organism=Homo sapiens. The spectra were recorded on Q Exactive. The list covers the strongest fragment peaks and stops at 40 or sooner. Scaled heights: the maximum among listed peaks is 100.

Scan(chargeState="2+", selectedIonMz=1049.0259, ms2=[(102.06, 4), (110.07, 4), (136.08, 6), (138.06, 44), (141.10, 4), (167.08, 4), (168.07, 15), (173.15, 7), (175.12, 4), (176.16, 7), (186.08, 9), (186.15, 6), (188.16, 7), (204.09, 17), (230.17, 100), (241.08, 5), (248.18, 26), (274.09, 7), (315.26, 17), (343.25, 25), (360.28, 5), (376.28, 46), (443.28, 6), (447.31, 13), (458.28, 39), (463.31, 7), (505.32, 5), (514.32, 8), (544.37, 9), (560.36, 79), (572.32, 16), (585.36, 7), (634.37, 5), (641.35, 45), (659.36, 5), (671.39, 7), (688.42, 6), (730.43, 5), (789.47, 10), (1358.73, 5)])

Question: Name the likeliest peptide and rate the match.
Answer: [+229.1629]-LDNS[+79.9663]PNMNITQPSK[+229.1629] (confident)

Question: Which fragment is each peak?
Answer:
* 230.17 = cleaved tag
* 315.26 = a1
* 343.25 = b1
* 376.28 = y1
* 458.28 = b2
* 463.31 = y2
* 560.36 = y3
* 572.32 = b3
* 641.35 = b4-H3PO4
* 671.39 = y4-NH3
* 688.42 = y4
* 789.47 = y5
* 1358.73 = y10

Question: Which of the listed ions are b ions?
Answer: b1, b2 and b3.

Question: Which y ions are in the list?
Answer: y1, y2, y3, y4, y5 and y10.

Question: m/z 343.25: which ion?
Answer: At m/z 343.25 the ion is b1, which denotes the first residue (L), charge 1+.